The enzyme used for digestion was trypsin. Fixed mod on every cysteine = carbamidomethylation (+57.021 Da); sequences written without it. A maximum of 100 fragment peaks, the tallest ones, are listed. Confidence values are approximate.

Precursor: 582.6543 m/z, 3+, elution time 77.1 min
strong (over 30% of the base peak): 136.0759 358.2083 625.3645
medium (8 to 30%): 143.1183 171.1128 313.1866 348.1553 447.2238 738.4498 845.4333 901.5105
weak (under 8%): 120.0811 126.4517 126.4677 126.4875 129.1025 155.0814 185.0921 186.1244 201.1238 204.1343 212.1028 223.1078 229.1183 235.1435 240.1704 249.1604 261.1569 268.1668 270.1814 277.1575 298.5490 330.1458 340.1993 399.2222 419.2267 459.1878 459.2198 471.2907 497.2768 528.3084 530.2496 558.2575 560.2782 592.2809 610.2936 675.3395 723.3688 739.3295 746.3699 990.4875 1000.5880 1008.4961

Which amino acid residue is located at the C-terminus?
K, lysine.

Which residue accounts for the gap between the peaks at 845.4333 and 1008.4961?
Gap of 163.0628 observed, consistent with residue mass 163.0633 for tyrosine (Y).

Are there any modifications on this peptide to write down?
None to report.

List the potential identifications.
GLVEPSYVYLPGIPGGK
Estimated confidence: 0.99

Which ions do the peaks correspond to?
204.1343	y2
261.1569	y3
358.2083	y4
471.2907	y5
528.3084	y6
625.3645	y7
313.1866	y7++
738.4498	y8
901.5105	y9
1000.5880	y10
171.1128	b2
270.1814	b3
399.2222	b4
746.3699	b7
845.4333	b8
1008.4961	b9
129.1025	y1-H2O
186.1244	y2-H2O
340.1993	y4-H2O
990.4875	b9-H2O
143.1183	a2
155.0814	int(PG)
185.0921	int(PS)
201.1238	int(VE-CO)
212.1028	int(PGG)
229.1183	int(VE)
268.1668	int(LPG)
330.1458	int(PSY-H2O)
348.1553	int(PSY)
447.2238	int(PSYV)
723.3688	int(PSYVYL)
136.0759	immonium Y

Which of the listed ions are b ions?
b2, b3, b4, b7, b8 and b9.

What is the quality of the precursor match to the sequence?
Compared with the calculated m/z (582.6539), the error amounts to +0.6 ppm.

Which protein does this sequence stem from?
Malate dehydrogenase (SMACR_07106, A0A8S8ZPP0), residues 250 to 266.

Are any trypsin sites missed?
Zero.